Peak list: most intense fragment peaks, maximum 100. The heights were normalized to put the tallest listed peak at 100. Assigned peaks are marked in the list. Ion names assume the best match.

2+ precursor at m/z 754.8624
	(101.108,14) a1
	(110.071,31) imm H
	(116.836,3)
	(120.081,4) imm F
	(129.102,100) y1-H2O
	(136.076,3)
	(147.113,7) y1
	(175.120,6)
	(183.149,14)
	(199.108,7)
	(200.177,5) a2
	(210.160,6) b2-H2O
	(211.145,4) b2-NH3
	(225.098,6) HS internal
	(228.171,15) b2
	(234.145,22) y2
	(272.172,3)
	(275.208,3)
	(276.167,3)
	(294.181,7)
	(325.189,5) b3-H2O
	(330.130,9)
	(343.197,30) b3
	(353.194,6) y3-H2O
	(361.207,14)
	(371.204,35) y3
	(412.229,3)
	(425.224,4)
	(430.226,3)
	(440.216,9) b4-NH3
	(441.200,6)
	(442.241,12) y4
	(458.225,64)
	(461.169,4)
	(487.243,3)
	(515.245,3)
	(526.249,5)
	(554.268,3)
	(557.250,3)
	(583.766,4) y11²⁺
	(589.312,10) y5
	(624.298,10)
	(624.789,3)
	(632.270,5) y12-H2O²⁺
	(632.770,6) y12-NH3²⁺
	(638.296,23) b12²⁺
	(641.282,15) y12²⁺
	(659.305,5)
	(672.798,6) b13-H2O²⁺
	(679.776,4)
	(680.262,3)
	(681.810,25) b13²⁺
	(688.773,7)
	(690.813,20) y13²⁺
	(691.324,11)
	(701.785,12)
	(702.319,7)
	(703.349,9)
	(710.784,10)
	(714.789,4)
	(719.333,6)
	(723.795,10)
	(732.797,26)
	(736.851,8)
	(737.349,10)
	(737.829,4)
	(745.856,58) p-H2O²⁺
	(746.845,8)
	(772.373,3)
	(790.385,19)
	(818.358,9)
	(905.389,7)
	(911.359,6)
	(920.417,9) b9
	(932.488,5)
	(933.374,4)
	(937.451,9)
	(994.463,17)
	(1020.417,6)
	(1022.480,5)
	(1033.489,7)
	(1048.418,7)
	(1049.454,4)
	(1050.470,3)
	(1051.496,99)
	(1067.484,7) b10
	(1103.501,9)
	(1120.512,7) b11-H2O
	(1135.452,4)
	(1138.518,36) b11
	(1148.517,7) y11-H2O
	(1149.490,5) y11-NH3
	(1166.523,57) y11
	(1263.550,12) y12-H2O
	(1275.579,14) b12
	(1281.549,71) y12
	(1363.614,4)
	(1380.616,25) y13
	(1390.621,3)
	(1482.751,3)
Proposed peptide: KVDNGGFSDFAHSK
P(correct): 99%
PTMs: none; Theoretical neutral mass: 1507.7056 Da; Matched intensity: 57%; Bonds covered: 8 of 13; From protein: Nitric oxide dioxygenase (Celly_1376, F0RHT9); Protein positions: 74-87; Species: Cellulophaga lytica; Residues whose order the peaks leave open: N4-D9

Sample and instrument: Species listed for the study: Cellulophaga lytica and Pseudosulfitobacter pseudonitzschiae. The sample: material: cells from agar colonies; medium: RMAR agar (1.2% agar). Enzyme used for proteolysis: trypsin. Fragmentation by HCD; spectra measured on Orbitrap Exploris 480.